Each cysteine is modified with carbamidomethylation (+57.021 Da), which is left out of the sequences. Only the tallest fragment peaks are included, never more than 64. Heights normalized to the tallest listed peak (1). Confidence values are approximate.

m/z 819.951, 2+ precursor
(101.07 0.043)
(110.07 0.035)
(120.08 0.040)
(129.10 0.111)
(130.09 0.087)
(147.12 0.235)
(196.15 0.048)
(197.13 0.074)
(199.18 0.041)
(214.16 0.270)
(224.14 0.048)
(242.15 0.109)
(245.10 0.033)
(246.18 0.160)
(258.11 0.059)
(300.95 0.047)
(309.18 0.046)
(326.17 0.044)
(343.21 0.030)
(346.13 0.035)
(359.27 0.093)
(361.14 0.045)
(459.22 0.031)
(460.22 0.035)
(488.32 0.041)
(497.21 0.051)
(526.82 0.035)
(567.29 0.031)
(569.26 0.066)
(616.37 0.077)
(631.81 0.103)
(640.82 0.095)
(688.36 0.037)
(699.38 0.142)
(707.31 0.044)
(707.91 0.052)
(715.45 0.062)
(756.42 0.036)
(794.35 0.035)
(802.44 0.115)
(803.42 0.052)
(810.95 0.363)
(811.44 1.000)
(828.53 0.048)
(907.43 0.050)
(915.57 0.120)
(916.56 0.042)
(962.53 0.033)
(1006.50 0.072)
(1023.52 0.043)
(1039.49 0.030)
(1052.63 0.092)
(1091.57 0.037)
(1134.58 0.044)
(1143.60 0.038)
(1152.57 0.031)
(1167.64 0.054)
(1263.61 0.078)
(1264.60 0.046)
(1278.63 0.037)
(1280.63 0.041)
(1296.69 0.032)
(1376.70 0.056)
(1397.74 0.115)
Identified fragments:
y1 +K 147.12
y2 +V 246.18
y3 +L 359.27
y4 +E 488.32
y5 +Q 616.37
y6 +V 715.45
y7 +L 828.53
y8 +S 915.57
y9 +H 1052.63
y9^2 526.82
y10 +D 1167.64
y11 +E 1296.69
y12 +T 1397.74
y12^2 699.38
b2 +QI 242.15
b3 +T 343.21
b9 1023.52
b11 +QE 1280.63
b11^2 640.82
y1-H2O 129.10
y1-NH3 130.09
b2-H2O 224.14
b3-NH3 326.17
b5-H2O 569.26
b6-NH3 707.31
b7-NH3 794.35
b8-NH3 907.43
b9-NH3 1006.50
b10-H2O^2 567.29
b11-NH3 1263.61
b11-H2O^2 631.81
b12-NH3 1376.70
b12-H2O^2 688.36
a1 101.07
a2 214.16
precursor-H2O^2 810.95
precursor-NH3^2 811.44
QE internal 258.11
TED internal 346.13
ITED internal 459.22
imm. H 110.07
Putative IDs: {"QITEDHSLVQELVK": "99%"}
Modifications: none
Calculated mass: 1637.8625 Da
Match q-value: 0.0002
Protein match: Serine/threonine phosphatase stp (prpC, A0A1D2L429)
Position in protein: 134-147
Protein's organism: Brochothrix thermosphacta
Residues the ladder does not order: Q1-I2

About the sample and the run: Conditions of this sample: material: bacterial cells; medium: meat simulation medium; time: exponential growth phase. Protein cleavage by trypsin. The mass spectrometer used was Q Exactive HF-X, with HCD as the fragmentation method.